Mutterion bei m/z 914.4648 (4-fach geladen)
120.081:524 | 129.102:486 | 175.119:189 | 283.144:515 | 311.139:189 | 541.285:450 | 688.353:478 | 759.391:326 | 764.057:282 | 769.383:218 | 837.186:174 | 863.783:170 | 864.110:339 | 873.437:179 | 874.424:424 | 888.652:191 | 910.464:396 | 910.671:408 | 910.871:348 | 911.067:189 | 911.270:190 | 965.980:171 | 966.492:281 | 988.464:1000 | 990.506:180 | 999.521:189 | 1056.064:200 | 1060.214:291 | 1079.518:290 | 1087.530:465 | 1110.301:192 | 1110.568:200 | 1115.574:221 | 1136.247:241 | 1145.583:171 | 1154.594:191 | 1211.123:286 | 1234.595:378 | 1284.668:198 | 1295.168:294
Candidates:
1) FYPGEKKNDPEFAKSLLGNATLFVNDAFGTAHR | highly likely, 90%
PTMs: none | Molecular formula: C167H248N44O49 | Theoretical neutral mass: 3653.8267 Da | Precursor mass error: +0.9 ppm | Intensity explained: 52% | Backbone bonds with an ion: 11 of 32 | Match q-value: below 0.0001 | Organism: Akkermansia muciniphila | Order not shown by the fragments: F1-Y2, P3-D9, P10-T21, G29-H32
Peaks accounted for:
- y(9)+, 988.464
- immonium F, 120.081
- a(2)+, 283.144
- y(6)+, 688.353
- y(10)+, 1087.530
- y(5)+, 541.285
- y(8)+, 874.424
- y(11)+, 1234.595
- y(7)+, 759.391
- b(9)+, 1079.518
- b(22)++, 1211.123
- y(31)+++, 1115.574
- b(23)++, 1284.668
- b(21)++, 1154.594
- b(2)+, 311.139
- y(1)+, 175.119
- b(21)-H2O++, 1145.583

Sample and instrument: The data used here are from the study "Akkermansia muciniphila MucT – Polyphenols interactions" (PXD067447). The sample was sourced from Akkermansia muciniphila ATCC BAA-835. Experimental condition: strain: MucT (ATCC BAA-835); material: cells; medium: basal medium; treatment: vehicle control; time: 12 h. enzyme=trypsin. Instrument: Orbitrap Exploris 480 (fragmentation by HCD).